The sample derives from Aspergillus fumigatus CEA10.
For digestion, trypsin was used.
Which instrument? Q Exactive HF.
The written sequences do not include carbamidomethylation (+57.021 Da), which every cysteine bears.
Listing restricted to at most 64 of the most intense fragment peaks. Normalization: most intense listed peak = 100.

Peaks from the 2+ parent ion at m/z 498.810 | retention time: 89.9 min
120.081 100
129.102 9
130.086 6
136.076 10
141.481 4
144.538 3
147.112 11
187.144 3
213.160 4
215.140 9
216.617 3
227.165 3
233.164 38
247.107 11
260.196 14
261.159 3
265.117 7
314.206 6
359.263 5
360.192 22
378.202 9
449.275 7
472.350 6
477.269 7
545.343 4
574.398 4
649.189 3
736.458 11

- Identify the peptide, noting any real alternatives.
  - FIYTLVLK, probability 98%

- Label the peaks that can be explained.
  Imm-F 120.08 | y1-H2O 129.10 | y1-NH3 130.09 | Imm-Y 136.08 | y1 147.11 | int TL-CO 187.14 | int LV 213.16 | int TL 215.14 | a2 233.16 | int YT-H2O 247.11 | y2 260.20 | b2 261.16 | int YT 265.12 | int TLV 314.21 | y3 359.26 | int IYT-H2O 360.19 | int IYT 378.20 | y4 472.35 | int YTLV 477.27 | y6 736.46

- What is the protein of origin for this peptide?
  60S ribosomal protein L38 (RPL38, A0A229WKW8), residues 43 to 50.

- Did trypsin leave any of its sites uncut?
  None were missed.